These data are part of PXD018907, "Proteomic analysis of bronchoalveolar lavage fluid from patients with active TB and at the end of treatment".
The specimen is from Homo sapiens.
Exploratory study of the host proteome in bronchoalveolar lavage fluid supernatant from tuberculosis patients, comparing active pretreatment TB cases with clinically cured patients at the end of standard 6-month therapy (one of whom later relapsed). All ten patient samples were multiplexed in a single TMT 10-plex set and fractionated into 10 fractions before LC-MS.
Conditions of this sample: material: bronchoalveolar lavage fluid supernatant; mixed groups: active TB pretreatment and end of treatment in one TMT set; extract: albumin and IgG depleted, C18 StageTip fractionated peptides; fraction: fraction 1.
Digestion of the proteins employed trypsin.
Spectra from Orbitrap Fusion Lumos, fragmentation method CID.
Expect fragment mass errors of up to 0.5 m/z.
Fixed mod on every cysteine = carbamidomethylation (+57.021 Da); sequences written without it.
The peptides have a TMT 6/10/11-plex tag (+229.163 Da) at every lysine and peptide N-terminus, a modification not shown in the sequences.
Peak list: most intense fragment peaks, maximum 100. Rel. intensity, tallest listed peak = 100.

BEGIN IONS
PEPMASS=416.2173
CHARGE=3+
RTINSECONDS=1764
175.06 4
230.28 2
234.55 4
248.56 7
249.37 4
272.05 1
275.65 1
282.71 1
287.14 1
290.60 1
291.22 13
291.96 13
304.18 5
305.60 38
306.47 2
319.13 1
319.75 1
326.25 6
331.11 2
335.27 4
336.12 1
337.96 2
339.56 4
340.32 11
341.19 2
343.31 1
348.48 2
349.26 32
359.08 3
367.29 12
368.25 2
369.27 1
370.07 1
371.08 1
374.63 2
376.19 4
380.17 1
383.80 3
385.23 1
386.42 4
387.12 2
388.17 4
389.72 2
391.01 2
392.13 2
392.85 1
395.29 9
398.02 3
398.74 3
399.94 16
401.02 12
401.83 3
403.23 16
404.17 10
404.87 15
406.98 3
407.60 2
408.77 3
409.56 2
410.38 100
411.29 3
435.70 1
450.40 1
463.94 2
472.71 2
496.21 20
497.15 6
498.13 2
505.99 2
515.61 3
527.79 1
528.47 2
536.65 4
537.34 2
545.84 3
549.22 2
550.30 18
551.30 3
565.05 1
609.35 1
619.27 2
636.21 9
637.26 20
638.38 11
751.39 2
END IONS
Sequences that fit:
#1 EHNSFVER - 99%
Modified residues: only the fixed ones | Chemical formula: C51[13C]4H84N15[15N]O17 | Calculated monoisotopic mass: 1245.6305 Da | Bonds covered: 6 of 7 | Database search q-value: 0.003 | Species: Homo sapiens | Order not shown by the fragments: E1-H2
Annotation:
* 175.06 = y1
* 304.18 = y2
* 403.23 = y3
* 550.30 = y4
* 637.26 = y5
* 376.19 = y6^2
* 496.21 = b2
* 305.60 = b3^2
* 349.26 = b4^2
* 367.29 = y6-18^2
* 340.32 = b4-18^2
* 410.38 = precursor-18^3
* 497.15 = b2 isotope
* 551.30 = y4 isotope